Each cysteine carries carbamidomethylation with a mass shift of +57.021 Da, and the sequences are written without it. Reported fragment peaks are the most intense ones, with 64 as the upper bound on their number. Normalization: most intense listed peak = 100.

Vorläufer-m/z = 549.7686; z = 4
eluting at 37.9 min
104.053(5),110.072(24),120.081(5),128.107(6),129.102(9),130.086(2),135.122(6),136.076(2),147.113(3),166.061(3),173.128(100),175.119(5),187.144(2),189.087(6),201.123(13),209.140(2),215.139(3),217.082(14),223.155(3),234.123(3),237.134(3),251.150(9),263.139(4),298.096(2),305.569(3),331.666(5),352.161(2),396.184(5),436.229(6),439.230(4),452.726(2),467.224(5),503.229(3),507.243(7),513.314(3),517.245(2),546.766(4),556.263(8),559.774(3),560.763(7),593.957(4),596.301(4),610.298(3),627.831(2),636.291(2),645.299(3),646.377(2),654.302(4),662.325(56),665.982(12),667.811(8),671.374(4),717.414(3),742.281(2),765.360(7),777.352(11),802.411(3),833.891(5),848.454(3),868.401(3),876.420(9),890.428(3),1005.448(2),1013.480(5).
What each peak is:
| m/z | ion |
|---|---|
| 173.128 | a2+ |
| 662.325 | y5+ |
| 110.072 | imm H |
| 217.082 | SE internal |
| 201.123 | b2+ |
| 665.982 | y16+++ |
| 777.352 | y6+ |
| 251.150 | LH internal |
| 876.420 | y7+ |
| 556.263 | y13+++ |
| 507.243 | y8++ |
| 765.360 | y12++ |
| 189.087 | SE-CO internal |
| 436.229 | y3+ |
| 120.081 | imm F |
| 331.666 | y5++ |
| 833.891 | y13++ |
| 175.119 | y1+ |
| 1013.480 | y8+ |
| 467.224 | SELH internal |
| 593.957 | y14+++ |
| 890.428 | y14++ |
| 237.134 | HV internal |
| 223.155 | LH-CO internal |
| 645.299 | y5-NH3+ |
| 209.140 | HV-CO internal |
| 627.831 | y10++ |
| 352.161 | HVD internal |
| 298.096 | HC internal |
| 517.245 | CDKL internal |
Possible identities:
#1 SLSELHCDKLHVDPENFR: 0.99
Modifications: only the fixed ones
Chemical formula: C94H146N28O31S
Calculated mass: 2195.0430 Da
Mass error: +1.1 ppm
Intensity explained: 73%
Cleavages seen: 11 of 17
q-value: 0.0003
Precursor neutral mass: 2195.045 Da
Termini: one end was not made by the enzyme

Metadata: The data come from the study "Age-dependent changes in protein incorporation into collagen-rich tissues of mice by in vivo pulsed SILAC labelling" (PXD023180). Sample from Mus musculus. Peptides were produced with trypsin as the protease. Fragmentation was carried out by HCD.